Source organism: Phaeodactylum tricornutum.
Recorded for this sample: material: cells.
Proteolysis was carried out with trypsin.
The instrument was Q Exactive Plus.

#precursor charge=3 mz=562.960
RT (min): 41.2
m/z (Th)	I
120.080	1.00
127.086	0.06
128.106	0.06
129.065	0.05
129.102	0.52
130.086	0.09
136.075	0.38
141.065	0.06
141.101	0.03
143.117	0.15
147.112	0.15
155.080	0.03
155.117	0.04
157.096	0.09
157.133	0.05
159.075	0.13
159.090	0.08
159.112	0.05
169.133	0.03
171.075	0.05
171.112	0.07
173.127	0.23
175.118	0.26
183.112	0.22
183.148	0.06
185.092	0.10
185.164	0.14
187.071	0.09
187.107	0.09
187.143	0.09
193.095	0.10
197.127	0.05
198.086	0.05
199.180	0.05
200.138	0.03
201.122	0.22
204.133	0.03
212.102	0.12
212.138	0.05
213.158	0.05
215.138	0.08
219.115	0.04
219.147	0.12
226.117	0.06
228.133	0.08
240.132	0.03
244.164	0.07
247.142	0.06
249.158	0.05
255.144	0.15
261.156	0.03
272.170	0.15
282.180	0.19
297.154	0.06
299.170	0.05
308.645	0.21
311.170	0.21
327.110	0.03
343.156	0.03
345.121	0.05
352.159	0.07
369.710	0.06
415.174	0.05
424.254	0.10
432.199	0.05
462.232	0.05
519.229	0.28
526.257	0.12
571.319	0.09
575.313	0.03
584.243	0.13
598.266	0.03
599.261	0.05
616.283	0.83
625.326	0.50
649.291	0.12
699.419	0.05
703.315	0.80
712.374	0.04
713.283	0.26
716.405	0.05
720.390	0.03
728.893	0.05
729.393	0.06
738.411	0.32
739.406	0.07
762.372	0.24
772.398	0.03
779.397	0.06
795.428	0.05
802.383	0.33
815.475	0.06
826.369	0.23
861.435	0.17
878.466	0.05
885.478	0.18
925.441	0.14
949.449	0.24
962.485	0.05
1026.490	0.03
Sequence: DAKPNVLFVSPSC[+57.0215]PR
Certainty: 0.99
Mods: carbamidomethylation on C13; Theoretical neutral mass: 1685.8559 Da; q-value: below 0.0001; Source protein: 2-hydroxyacid dehydrogenase (PHATRDRAFT_48946, B7G8Z0); Residues: 127-141; Organism: Phaeodactylum tricornutum; Residues the ladder does not order: D1-A2, K3-N5
Explained peaks: imm(F) at 120.080, internal SP-CO at 157.096, a2 at 159.075, internal VS-CO at 159.112, y1 at 175.118, internal SP at 185.092, internal VL-CO at 185.164, b2 at 187.071, internal VS at 187.107, internal AK at 200.138, internal PN at 212.102, internal VL at 213.158, internal FV-CO at 219.147, internal FV at 247.142, y2-NH3 at 255.144, internal LF at 261.156, y2 at 272.170, b3-H2O at 297.154, y5++ at 308.645, internal PNV at 311.170, internal PSC[+57.0215]-H2O at 327.110, y6-H2O++ at 343.156, internal PSC[+57.0215] at 345.121, y6++ at 352.159, b7++ at 369.710, y3-NH3 at 415.174, internal PNVL at 424.254, y3 at 432.199, y4 at 519.229, b5 at 526.257, internal PNVLF at 571.319, y5-NH3 at 599.261, y5 at 616.283, b6 at 625.326, y6 at 703.315, b7 at 738.411, y7 at 802.383, b8 at 885.478, y8 at 949.449